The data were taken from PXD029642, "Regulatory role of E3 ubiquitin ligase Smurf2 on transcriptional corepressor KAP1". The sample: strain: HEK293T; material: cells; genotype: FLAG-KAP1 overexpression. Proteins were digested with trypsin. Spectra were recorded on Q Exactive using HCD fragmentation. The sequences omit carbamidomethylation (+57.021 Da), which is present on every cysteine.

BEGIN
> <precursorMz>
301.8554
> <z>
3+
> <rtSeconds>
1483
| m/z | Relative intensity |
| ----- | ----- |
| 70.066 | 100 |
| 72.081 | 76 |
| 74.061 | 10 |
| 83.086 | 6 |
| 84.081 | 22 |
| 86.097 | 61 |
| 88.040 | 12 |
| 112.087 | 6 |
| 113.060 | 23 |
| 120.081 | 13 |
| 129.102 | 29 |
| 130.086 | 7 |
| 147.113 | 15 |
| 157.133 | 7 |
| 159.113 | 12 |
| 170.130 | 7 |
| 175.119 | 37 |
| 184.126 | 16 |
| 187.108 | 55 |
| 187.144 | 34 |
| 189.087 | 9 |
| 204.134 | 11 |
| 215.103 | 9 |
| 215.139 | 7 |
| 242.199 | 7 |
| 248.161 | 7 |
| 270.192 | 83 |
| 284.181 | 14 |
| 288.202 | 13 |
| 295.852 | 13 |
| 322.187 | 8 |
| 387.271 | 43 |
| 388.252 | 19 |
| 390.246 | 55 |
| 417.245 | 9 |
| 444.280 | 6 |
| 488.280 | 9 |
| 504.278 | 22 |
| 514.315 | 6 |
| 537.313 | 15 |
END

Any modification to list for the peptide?
No modifications to list.

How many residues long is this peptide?
A total of 7 residues.

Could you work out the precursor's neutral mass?
902.544 Da; that is (m/z − 1.00728) times 3.

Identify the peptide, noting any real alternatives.
RLPFSKR
Est. probability: 95%

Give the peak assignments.
imm. P: 70.066
imm. K-NH3: 84.081
imm. L/I: 86.097
imm. R-NH3: 112.087
imm. F: 120.081
y1: 175.119
b3++: 184.126
a2: 242.199
b2: 270.192
precursor-H2O+++: 295.852
y3: 390.246
b4: 514.315
y4: 537.313

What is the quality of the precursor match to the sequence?
Referenced to the computed m/z of 301.8556, the error is -0.7 ppm.

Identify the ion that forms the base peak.
The identity of the m/z 70.066 peak is imm. P: the immonium ion of proline.

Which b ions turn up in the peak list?
b2, b3 and b4.

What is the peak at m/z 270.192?
For m/z 270.192, the assignment is b2: the first 2 residues (RL), charge 1+.